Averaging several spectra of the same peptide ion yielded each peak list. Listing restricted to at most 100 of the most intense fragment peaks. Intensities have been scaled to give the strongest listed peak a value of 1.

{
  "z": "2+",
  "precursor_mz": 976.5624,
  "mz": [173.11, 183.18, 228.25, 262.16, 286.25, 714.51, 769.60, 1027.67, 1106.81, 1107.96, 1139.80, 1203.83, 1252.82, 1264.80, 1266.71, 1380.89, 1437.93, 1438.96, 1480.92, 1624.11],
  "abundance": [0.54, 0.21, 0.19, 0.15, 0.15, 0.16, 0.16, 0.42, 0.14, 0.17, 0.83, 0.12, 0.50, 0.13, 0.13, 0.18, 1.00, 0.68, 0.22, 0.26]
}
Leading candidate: SLQSVGQIIGEVLRPLDK
Estimated probability: 0.90
Formula: C86H150N24O27
Peaks accounted for: 1437.93 = y13+, 1139.80 = y10+, 1438.96 = y13+ M+1, 173.11 = a2+, 1252.82 = y11+, 1624.11 = y15+, 1480.92 = b14+, 183.18 = b2-H2O+, 1380.89 = y12+, 262.16 = y2+

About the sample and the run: This one is from Zea mays. Spectra were acquired by HCD fragmentation. Fragment tolerance: 0.5 m/z.